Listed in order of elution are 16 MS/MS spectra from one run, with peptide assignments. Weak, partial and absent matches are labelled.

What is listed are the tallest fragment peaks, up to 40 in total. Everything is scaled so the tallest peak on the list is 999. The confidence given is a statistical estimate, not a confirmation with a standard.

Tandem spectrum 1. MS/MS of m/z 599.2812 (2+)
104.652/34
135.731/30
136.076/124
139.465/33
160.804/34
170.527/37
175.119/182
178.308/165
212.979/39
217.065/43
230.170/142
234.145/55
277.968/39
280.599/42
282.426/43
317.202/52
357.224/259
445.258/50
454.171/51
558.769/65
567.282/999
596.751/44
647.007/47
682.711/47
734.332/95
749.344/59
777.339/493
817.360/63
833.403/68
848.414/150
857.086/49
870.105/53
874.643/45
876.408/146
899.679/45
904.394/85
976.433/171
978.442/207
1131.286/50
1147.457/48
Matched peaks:
m/z 175.119: y1 +R
m/z 317.202: b1 +[TMT6plex]-S
m/z 445.258: b2 +Q
m/z 777.339: b5 +C[Carbamidomethyl]GD
m/z 876.408: b6 +V
m/z 357.224: y3-CH4SO
m/z 817.360: y7-CH4SO
m/z 749.344: a5
m/z 848.414: a6
m/z 567.282: precursor-CH4SO^2
m/z 230.170: cleaved tag
Likeliest peptide: [TMT6plex]-SQC[Carbamidomethyl]GDVM[Oxidation]R
Confidence: 99%
Mods: a TMT 6/10/11-plex tag on the N-terminus, carbamidomethylation on C3 and oxidation on M7
Formula: C43[13C]4H81N14[15N]O17S2
Precursor neutral mass: 1196.548 Da
Peptide ends: one end was not made by the enzyme

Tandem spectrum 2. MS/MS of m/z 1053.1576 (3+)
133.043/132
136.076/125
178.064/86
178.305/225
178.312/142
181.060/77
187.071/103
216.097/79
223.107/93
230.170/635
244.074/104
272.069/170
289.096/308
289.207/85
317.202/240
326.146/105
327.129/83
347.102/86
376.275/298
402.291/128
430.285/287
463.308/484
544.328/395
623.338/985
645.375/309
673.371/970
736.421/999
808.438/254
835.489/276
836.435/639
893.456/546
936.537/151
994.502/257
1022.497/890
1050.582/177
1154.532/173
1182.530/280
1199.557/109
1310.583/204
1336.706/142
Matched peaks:
m/z 376.275: y1 +K[TMT6plex]
m/z 463.308: y2 +S
m/z 623.338: y3 +C[Carbamidomethyl]
m/z 736.421: y4 +I
m/z 835.489: y5 +V
m/z 936.537: y6 +T
m/z 1050.582: y7 +N
m/z 1336.706: y10 +GTQ
m/z 317.202: b1 +[TMT6plex]-S
m/z 430.285: b2 +L
m/z 544.328: b3 +N
m/z 673.371: b4 +E
m/z 836.435: b5 +Y
m/z 893.456: b6 +G
m/z 1022.497: b7 +E
m/z 1182.530: b8 +C[Carbamidomethyl]
m/z 1310.583: b9 +Q
m/z 289.207: a1
m/z 402.291: a2
m/z 645.375: a4
m/z 808.438: a5
m/z 994.502: a7
m/z 1154.532: a8
m/z 187.071: internal GE
m/z 216.097: internal NT
m/z 289.096: internal C[Carbamidomethyl]Q
m/z 347.102: internal GEC[Carbamidomethyl]
m/z 133.043: imm C(cam)
m/z 136.076: imm Y
m/z 230.170: cleaved tag
Likeliest peptide: [TMT6plex]-SLNEYGEC[Carbamidomethyl]QC[Carbamidomethyl]TSYGTQNTVIC[Carbamidomethyl]SK[TMT6plex]
Confidence: 99%
Mods: a TMT 6/10/11-plex tag on the N-terminus, carbamidomethylation on C8, carbamidomethylation on C10, carbamidomethylation on C21 and a TMT 6/10/11-plex tag on K23
Formula: C125[13C]8H211N33[15N]2O47S3
Precursor neutral mass: 3156.451 Da
Peptide ends: one end was not made by the enzyme

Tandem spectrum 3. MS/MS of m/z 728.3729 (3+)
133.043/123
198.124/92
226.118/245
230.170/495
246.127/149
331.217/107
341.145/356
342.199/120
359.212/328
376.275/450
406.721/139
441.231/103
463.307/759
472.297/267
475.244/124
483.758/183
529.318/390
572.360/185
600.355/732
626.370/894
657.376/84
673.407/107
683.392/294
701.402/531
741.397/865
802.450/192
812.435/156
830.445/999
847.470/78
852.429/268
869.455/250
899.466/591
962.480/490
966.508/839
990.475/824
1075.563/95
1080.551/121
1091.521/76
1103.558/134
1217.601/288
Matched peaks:
m/z 376.275: y1 +K[TMT6plex]
m/z 463.307: y2 +S
m/z 626.370: y3 +Y
m/z 741.397: y4 +D
m/z 869.455: y5 +Q
m/z 966.508: y6 +P
m/z 483.758: y6^2
m/z 1080.551: y7 +N
m/z 359.212: b1 +[TMT6plex]-E
m/z 472.297: b2 +L
m/z 529.318: b3 +G
m/z 600.355: b4 +A
m/z 701.402: b5 +T
m/z 830.445: b6 +E
m/z 990.475: b7 +C[Carbamidomethyl]
m/z 1103.558: b8 +I
m/z 1217.601: b9 +N
m/z 852.429: y5-NH3
m/z 475.244: y6-NH3^2
m/z 683.392: b5-H2O
m/z 812.435: b6-H2O
m/z 331.217: a1
m/z 572.360: a4
m/z 673.407: a5
m/z 802.450: a6
m/z 962.480: a7
m/z 1075.563: a8
m/z 198.124: internal PQ-CO
m/z 226.118: internal PQ
m/z 341.145: internal PQD
m/z 133.043: imm C(cam)
m/z 230.170: cleaved tag
Likeliest peptide: [TMT6plex]-ELGATEC[Carbamidomethyl]INPQDYSK[TMT6plex]
Confidence: 99%
Mods: a TMT 6/10/11-plex tag on the N-terminus, carbamidomethylation on C7 and a TMT 6/10/11-plex tag on K15
Formula: C88[13C]8H153N21[15N]2O32S
Precursor neutral mass: 2182.097 Da

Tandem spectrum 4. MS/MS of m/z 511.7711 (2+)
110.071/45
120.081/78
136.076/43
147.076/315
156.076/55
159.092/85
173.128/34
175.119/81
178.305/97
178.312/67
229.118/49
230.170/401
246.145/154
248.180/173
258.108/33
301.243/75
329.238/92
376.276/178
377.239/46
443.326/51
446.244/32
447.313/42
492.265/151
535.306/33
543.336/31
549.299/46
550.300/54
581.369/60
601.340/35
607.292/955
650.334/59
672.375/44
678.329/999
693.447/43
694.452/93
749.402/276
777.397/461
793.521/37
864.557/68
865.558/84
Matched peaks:
m/z 147.076: y1 +Q
m/z 246.145: y2 +V
m/z 377.239: b1 +[TMT6plex]-F
m/z 492.265: b2 +D
m/z 607.292: b3 +D
m/z 678.329: b4 +A
m/z 777.397: b5 +V
m/z 229.118: y2-NH3
m/z 650.334: a4
m/z 749.402: a5
m/z 120.081: imm F
m/z 230.170: cleaved tag
Likeliest peptide: [TMT6plex]-FDDAVVQ
Confidence: 99%
Mods: a TMT 6/10/11-plex tag on the N-terminus
Formula: C43[13C]4H72N9[15N]O15
Precursor neutral mass: 1021.528 Da
Peptide ends: one end was not made by the enzyme

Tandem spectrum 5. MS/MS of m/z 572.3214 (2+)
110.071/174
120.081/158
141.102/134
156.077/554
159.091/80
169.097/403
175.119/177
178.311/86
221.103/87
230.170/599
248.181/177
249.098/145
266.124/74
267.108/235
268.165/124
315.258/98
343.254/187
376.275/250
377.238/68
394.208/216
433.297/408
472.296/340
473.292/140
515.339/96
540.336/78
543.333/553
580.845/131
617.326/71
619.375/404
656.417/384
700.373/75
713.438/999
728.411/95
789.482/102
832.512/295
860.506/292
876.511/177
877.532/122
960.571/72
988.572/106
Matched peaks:
m/z 156.077: y1 +H
m/z 343.254: b1 +[TMT6plex]-L
m/z 472.296: b2 +E
m/z 543.333: b3 +A
m/z 656.417: b4 +L
m/z 713.438: b5 +G
m/z 860.506: b6 +F
m/z 988.572: b7 +Q
m/z 266.124: y2-H2O
m/z 267.108: y2-NH3
m/z 315.258: a1
m/z 515.339: a3
m/z 832.512: a6
m/z 960.571: a7
m/z 110.071: imm H
m/z 120.081: imm F
m/z 230.170: cleaved tag
Likeliest peptide: [TMT6plex]-LEALGFQH
Confidence: 99%
Mods: a TMT 6/10/11-plex tag on the N-terminus
Formula: C50[13C]4H83N12[15N]O14
Precursor neutral mass: 1142.628 Da
Peptide ends: one end was not made by the enzyme

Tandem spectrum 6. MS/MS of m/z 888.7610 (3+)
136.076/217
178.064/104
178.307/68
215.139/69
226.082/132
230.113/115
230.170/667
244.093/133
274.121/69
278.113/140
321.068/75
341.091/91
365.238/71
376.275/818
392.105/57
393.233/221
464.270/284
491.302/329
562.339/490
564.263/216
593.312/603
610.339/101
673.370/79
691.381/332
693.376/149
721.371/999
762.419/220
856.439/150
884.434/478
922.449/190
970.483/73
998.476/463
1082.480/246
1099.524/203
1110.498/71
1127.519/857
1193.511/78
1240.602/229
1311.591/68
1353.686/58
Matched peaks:
m/z 376.275: y1 +K[TMT6plex]
m/z 491.302: y2 +D
m/z 562.339: y3 +A
m/z 691.381: y4 +E
m/z 762.419: y5 +A
m/z 922.449: y6 +C[Carbamidomethyl]
m/z 1082.480: y7 +C[Carbamidomethyl]
m/z 1311.591: y9 +TQ
m/z 393.233: b1 +[TMT6plex]-Y
m/z 464.270: b2 +A
m/z 593.312: b3 +E
m/z 721.371: b4 +Q
m/z 884.434: b5 +Y
m/z 998.476: b6 +N
m/z 1127.519: b7 +E
m/z 1240.602: b8 +I
m/z 1353.686: b9 +L
m/z 673.370: y4-H2O
m/z 1193.511: y8-NH3
m/z 1110.498: b7-NH3
m/z 365.238: a1
m/z 693.376: a4
m/z 856.439: a5
m/z 970.483: a6
m/z 1099.524: a7
m/z 215.139: internal LT
m/z 226.082: internal NE-H2O
m/z 230.113: internal TQ
m/z 244.093: internal NE
m/z 278.113: internal YN
m/z 321.068: internal C[Carbamidomethyl]C[Carbamidomethyl]
m/z 392.105: internal C[Carbamidomethyl]C[Carbamidomethyl]A
m/z 136.076: imm Y
m/z 230.170: cleaved tag
Likeliest peptide: [TMT6plex]-YAEQYNEILTQC[Carbamidomethyl]C[Carbamidomethyl]AEADK[TMT6plex]
Confidence: 99%
Mods: a TMT 6/10/11-plex tag on the N-terminus, carbamidomethylation on C12, carbamidomethylation on C13 and a TMT 6/10/11-plex tag on K18
Formula: C108[13C]8H180N26[15N]2O39S2
Precursor neutral mass: 2663.261 Da
Peptide ends: one end was not made by the enzyme

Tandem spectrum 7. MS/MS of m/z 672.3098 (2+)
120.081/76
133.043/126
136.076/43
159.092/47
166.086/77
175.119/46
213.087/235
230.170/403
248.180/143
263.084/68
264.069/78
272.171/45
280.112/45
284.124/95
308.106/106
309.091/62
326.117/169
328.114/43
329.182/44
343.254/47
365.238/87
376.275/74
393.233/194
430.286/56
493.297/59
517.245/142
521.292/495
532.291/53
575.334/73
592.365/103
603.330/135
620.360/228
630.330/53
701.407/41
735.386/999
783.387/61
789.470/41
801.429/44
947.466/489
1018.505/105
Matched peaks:
m/z 166.086: y1 +F
m/z 326.117: y2 +C[Carbamidomethyl]
m/z 393.233: b1 +[TMT6plex]-Y
m/z 521.292: b2 +Q
m/z 620.360: b3 +V
m/z 735.386: b4 +D
m/z 947.466: b6 +PD
m/z 1018.505: b7 +A
m/z 308.106: y2-H2O
m/z 603.330: b3-NH3
m/z 365.238: a1
m/z 493.297: a2
m/z 592.365: a3
m/z 213.087: internal DP
m/z 284.124: internal PDA
m/z 328.114: internal DPD
m/z 120.081: imm F
m/z 133.043: imm C(cam)
m/z 136.076: imm Y
m/z 230.170: cleaved tag
Likeliest peptide: [TMT6plex]-YQVDPDAC[Carbamidomethyl]F
Confidence: 99%
Mods: a TMT 6/10/11-plex tag on the N-terminus and carbamidomethylation on C8
Formula: C57[13C]4H87N12[15N]O19S
Precursor neutral mass: 1342.605 Da
Peptide ends: one end was not made by the enzyme

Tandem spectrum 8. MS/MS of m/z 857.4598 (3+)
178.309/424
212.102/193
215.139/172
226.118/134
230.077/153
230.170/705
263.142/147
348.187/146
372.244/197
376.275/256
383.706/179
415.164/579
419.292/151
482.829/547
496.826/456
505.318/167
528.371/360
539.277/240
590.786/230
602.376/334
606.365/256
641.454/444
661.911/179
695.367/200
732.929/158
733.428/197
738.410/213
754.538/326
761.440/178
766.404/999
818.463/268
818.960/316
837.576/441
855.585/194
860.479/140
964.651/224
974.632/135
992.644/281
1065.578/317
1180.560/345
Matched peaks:
m/z 376.275: y1 +K[TMT6plex]
m/z 505.318: y2 +E
m/z 606.365: y3 +T
m/z 1065.578: y8
m/z 539.277: b3 +[TMT6plex]-HGD
m/z 695.367: b5 +VG
m/z 348.187: b5^2
m/z 766.404: b6 +A
m/z 383.706: b6^2
m/z 1180.560: b10
m/z 590.786: b10^2
m/z 738.410: a6
m/z 226.118: internal GAP
m/z 415.164: internal PMAD
m/z 230.170: cleaved tag
Likeliest peptide: [TMT6plex]-HGDVGAPMADVILPGAAYTEK[TMT6plex]
Confidence: 90%
Mods: a TMT 6/10/11-plex tag on the N-terminus and a TMT 6/10/11-plex tag on K21
Formula: C109[13C]8H186N26[15N]2O34S
Precursor neutral mass: 2569.358 Da
Peptide ends: one end was not made by the enzyme

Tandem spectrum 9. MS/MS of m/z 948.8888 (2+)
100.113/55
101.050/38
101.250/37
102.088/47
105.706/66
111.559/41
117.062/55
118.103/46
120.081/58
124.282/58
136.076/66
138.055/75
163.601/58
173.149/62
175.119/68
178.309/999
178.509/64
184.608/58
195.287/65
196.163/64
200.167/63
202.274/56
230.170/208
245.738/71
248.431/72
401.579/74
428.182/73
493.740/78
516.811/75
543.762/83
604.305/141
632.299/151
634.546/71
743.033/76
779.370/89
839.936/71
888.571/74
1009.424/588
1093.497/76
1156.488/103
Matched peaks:
m/z 632.299: b3 +[TMT6plex]-QNC[Carbamidomethyl]
m/z 779.370: b4 +F
m/z 1009.424: b6 +DD
m/z 1156.488: b7 +F
m/z 604.305: a3
m/z 120.081: imm F
m/z 136.076: imm Y
m/z 230.170: cleaved tag
Likeliest peptide: [TMT6plex]-QNC[Carbamidomethyl]FDDFQC[Carbamidomethyl]AAEY
Confidence: 40%
Precursor neutral mass: 1895.763 Da

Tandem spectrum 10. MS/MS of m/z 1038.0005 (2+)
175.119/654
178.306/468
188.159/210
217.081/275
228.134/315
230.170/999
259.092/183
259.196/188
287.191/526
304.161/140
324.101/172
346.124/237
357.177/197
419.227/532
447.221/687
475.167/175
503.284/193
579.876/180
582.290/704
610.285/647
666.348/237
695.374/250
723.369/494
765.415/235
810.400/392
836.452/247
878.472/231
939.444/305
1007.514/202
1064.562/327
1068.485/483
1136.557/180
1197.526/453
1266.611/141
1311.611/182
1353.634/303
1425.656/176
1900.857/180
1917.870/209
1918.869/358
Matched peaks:
m/z 175.119: y1 +R
m/z 304.161: y2 +E
m/z 878.472: y7
m/z 1007.514: y8 +E
m/z 1136.557: y9 +E
m/z 287.191: b1 +[TMT6plex]-G
m/z 447.221: b2 +C[Carbamidomethyl]
m/z 610.285: b3 +Y
m/z 723.369: b4 +L
m/z 810.400: b5 +S
m/z 939.444: b6 +E
m/z 1068.485: b7 +E
m/z 1197.526: b8 +E
m/z 259.196: a1
m/z 419.227: a2
m/z 582.290: a3
m/z 695.374: a4
m/z 217.081: internal SE
m/z 228.134: internal LN
m/z 259.092: internal EE
m/z 324.101: internal C[Carbamidomethyl]Y
m/z 346.124: internal SEE
m/z 357.177: internal ELN
m/z 475.167: internal SEEE
m/z 230.170: cleaved tag
Likeliest peptide: [TMT6plex]-GC[Carbamidomethyl]YLSEEELNIFSER
Confidence: 99%
Mods: a TMT 6/10/11-plex tag on the N-terminus and carbamidomethylation on C2
Formula: C87[13C]4H140N21[15N]O31S
Precursor neutral mass: 2073.986 Da
Peptide ends: one end was not made by the enzyme

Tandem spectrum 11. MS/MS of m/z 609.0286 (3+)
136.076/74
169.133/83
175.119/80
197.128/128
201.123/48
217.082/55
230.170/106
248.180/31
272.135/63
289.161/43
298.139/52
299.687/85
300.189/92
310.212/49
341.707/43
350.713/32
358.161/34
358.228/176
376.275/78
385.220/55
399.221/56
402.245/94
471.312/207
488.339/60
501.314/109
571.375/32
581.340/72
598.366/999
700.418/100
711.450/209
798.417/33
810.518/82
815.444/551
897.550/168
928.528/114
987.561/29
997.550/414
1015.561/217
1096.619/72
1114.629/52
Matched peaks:
m/z 175.119: y1 +R
m/z 289.161: y2 +N
m/z 402.245: y3 +I
m/z 501.314: y4 +V
m/z 598.366: y5 +P
m/z 299.687: y5^2
m/z 711.450: y6 +I
m/z 810.518: y7 +V
m/z 897.550: y8 +S
m/z 358.228: b1 +[TMT6plex]-Q
m/z 471.312: b2 +L
m/z 700.418: b4 +QT
m/z 815.444: b5 +D
m/z 928.528: b6 +L
m/z 1015.561: b7 +S
m/z 1114.629: b8 +V
m/z 272.135: y2-NH3
m/z 385.220: y3-NH3
m/z 581.340: y5-NH3
m/z 798.417: b5-NH3
m/z 997.550: b7-H2O
m/z 1096.619: b8-H2O
m/z 571.375: a3
m/z 987.561: a7
m/z 169.133: internal PV-CO
m/z 197.128: internal PV
m/z 201.123: internal LS
m/z 217.082: internal TD
m/z 300.189: internal LSV
m/z 310.212: internal VIP
m/z 230.170: cleaved tag
Likeliest peptide: [TMT6plex]-QLQTDLSVIPVINR
Confidence: 99%
Mods: a TMT 6/10/11-plex tag on the N-terminus
Formula: C78[13C]4H142N21[15N]O24
Precursor neutral mass: 1824.064 Da
Peptide ends: one end was not made by the enzyme

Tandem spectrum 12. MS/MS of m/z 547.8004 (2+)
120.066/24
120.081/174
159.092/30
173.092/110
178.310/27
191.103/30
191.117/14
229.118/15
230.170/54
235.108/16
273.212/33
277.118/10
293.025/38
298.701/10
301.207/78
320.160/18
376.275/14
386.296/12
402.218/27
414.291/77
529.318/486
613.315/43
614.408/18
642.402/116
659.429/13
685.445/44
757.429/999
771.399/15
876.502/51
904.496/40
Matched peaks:
m/z 120.066: y1 +T
m/z 191.103: y2 +A
m/z 301.207: b1 +[TMT6plex]-A
m/z 414.291: b2 +L
m/z 529.318: b3 +D
m/z 642.402: b4 +I
m/z 757.429: b5 +D
m/z 904.496: b6 +F
m/z 173.092: y2-H2O
m/z 320.160: y3-H2O
m/z 273.212: a1
m/z 386.296: a2
m/z 614.408: a4
m/z 876.502: a6
m/z 229.118: internal LD
m/z 120.081: imm F
m/z 230.170: cleaved tag
Likeliest peptide: [TMT6plex]-ALDIDFAT
Confidence: 99%
Mods: a TMT 6/10/11-plex tag on the N-terminus
Formula: C47[13C]4H80N9[15N]O16
Precursor neutral mass: 1093.586 Da
Peptide ends: one end was not made by the enzyme

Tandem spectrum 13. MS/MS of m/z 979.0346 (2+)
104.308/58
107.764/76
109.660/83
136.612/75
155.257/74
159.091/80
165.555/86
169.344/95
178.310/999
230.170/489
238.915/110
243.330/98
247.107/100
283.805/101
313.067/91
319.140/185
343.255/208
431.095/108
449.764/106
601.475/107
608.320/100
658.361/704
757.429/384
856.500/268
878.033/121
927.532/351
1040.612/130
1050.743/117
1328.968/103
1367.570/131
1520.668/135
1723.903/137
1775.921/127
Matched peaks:
m/z 319.140: y2 +HY
m/z 343.255: b1 +[TMT6plex]-I
m/z 658.361: b4 +AED
m/z 757.429: b5 +V
m/z 856.500: b6 +V
m/z 927.532: b7 +A
m/z 1040.612: b8 +L
m/z 230.170: cleaved tag
Likeliest peptide: [TMT6plex]-IAEDVVALQNLGVSHY
Confidence: 90%
Mods: a TMT 6/10/11-plex tag on the N-terminus
Formula: C85[13C]4H142N21[15N]O27
Precursor neutral mass: 1956.055 Da
Peptide ends: one end was not made by the enzyme

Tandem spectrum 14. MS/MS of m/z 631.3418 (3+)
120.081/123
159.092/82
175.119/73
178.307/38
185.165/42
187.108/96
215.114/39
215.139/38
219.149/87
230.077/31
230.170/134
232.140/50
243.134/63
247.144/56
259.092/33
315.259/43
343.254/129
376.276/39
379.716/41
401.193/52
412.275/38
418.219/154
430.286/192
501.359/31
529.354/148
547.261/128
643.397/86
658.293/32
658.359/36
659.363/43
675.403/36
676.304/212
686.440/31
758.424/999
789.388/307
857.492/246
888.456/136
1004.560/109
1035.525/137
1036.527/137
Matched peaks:
m/z 175.119: y1 +R
m/z 232.140: y2 +G
m/z 418.219: y3 +W
m/z 547.261: y4 +E
m/z 676.304: y5 +E
m/z 789.388: y6 +I
m/z 888.456: y7 +V
m/z 1035.525: y8 +F
m/z 343.254: b1 +[TMT6plex]-L
m/z 430.286: b2 +S
m/z 529.354: b3 +V
m/z 643.397: b4 +N
m/z 758.424: b5 +D
m/z 857.492: b6 +V
m/z 1004.560: b7 +F
m/z 215.114: y2-NH3
m/z 401.193: y3-NH3
m/z 658.293: y5-H2O
m/z 412.275: b2-H2O
m/z 315.259: a1
m/z 501.359: a3
m/z 187.108: internal SV
m/z 215.139: internal IE-CO
m/z 219.149: internal VF-CO
m/z 230.077: internal ND
m/z 243.134: internal IE
m/z 247.144: internal VF
m/z 259.092: internal EE
m/z 120.081: imm F
m/z 159.092: imm W
m/z 230.170: cleaved tag
m/z 1036.527: y8+i
Likeliest peptide: [TMT6plex]-LSVNDVFVIEEWGR
Confidence: 99%
Mods: a TMT 6/10/11-plex tag on the N-terminus
Formula: C84[13C]4H135N20[15N]O25
Precursor neutral mass: 1891.004 Da
Peptide ends: one end was not made by the enzyme

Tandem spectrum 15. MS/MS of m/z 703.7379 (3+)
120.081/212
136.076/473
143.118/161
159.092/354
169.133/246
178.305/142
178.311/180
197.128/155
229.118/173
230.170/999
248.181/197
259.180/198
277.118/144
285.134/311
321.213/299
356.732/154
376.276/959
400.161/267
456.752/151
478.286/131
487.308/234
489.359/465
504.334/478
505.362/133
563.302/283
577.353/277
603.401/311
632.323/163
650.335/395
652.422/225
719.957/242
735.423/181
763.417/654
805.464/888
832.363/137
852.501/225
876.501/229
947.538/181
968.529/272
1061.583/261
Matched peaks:
m/z 376.276: y1 +K[TMT6plex]
m/z 489.359: y2 +L
m/z 652.422: y3 +Y
m/z 852.501: y5 +AE
m/z 563.302: b3 +[TMT6plex]-AFD
m/z 650.335: b4 +S
m/z 763.417: b5 +L
m/z 876.501: b6 +L
m/z 947.538: b7 +A
m/z 1061.583: b8 +N
m/z 632.323: b4-H2O
m/z 735.423: a5
m/z 120.081: imm F
m/z 136.076: imm Y
m/z 230.170: cleaved tag
Likeliest peptide: [TMT6plex]-AFDSLLANPVAEYLK[TMT6plex]
Confidence: 99%
Mods: a TMT 6/10/11-plex tag on the N-terminus and a TMT 6/10/11-plex tag on K15
Formula: C93[13C]8H159N19[15N]2O27
Precursor neutral mass: 2108.192 Da
Peptide ends: one end was not made by the enzyme

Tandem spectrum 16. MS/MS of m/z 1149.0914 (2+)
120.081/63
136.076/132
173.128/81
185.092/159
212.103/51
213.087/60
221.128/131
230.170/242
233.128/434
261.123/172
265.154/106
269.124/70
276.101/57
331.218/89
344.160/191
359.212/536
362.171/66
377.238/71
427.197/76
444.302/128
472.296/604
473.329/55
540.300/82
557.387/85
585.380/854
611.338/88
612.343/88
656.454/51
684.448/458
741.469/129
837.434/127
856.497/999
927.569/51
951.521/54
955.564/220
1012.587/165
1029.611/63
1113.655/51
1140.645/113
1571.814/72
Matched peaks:
m/z 265.154: y2 +FV
m/z 359.212: b1 +[TMT6plex]-E
m/z 472.296: b2 +I
m/z 585.380: b3 +L
m/z 684.448: b4 +V
m/z 741.469: b5 +G
m/z 856.497: b6 +D
m/z 955.564: b7 +V
m/z 1012.587: b8 +G
m/z 1140.645: b9 +Q
m/z 331.218: a1
m/z 444.302: a2
m/z 557.387: a3
m/z 656.454: a4
m/z 927.569: a7
m/z 185.092: internal DP-CO
m/z 213.087: internal DP
m/z 233.128: internal PY-CO
m/z 261.123: internal PY
m/z 344.160: internal PYT-H2O
m/z 362.171: internal PYT
m/z 120.081: imm F
m/z 136.076: imm Y
m/z 230.170: cleaved tag
Likeliest peptide: [TMT6plex]-EILVGDVGQTVDDPYTTFV
Confidence: 99%
Mods: a TMT 6/10/11-plex tag on the N-terminus
Formula: C101[13C]4H162N21[15N]O35
Precursor neutral mass: 2296.168 Da
Peptide ends: one end was not made by the enzyme

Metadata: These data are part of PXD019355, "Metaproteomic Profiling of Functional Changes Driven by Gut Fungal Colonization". The biological source of the sample is Mus musculus. Sample details: material: jejunal tissue. Protease used: trypsin. Spectra from Orbitrap Fusion Lumos, fragmentation method HCD.